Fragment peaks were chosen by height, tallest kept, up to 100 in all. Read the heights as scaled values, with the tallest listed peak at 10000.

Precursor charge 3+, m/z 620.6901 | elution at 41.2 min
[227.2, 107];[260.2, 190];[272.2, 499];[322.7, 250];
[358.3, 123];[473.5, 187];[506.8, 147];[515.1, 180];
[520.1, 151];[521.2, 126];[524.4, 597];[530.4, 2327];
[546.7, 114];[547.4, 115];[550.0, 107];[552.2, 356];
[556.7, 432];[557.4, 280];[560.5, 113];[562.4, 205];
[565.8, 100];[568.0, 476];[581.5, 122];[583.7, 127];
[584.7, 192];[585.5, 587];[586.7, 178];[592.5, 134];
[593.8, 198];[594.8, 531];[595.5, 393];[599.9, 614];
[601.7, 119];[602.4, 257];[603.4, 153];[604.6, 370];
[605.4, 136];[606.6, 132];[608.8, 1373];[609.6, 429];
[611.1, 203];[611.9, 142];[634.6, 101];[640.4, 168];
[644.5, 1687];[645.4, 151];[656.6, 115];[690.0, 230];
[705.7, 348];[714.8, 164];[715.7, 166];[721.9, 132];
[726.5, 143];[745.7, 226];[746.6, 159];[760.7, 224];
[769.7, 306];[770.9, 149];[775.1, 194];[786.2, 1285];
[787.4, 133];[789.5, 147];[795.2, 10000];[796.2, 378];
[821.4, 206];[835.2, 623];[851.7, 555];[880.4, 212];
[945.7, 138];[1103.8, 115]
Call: TGLPLVLHGGTGIPTADIK (near certain)
Calculated monoisotopic mass: 1859.0516 Da
Precursor mass error: -1.7 ppm
Explained intensity: 59%
From protein: Probable fructose-bisphosphate aldolase (fbaA, P13243)
Residues: 202-220
Organism: Bacillus subtilis
Cleavage: one end was not made by the enzyme
Order not shown by the fragments: T1-G2, P4-L5, V6-I13, P14-K19
Fragment assignments:
b3	272.2
y6^2	322.7
y16^3 or y5-NH3	530.4
b13-H2O^2	599.9
b13^2	608.8
y6	644.5
y6 13C	645.4
y14^2	690.0
y16-H2O^2	786.2
y16^2	795.2
y17^2	851.7

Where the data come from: Origin (species): Bacillus subtilis subsp. subtilis str. 168. Experimental condition: strain: 168 trp+; material: cells (intracellular proteins); extract: Lys-C digest; method: LTQ Orbitrap Elite, CID. Tandem mass spectra were obtained by CID. MS2 resolution: low (0.5 m/z tolerance).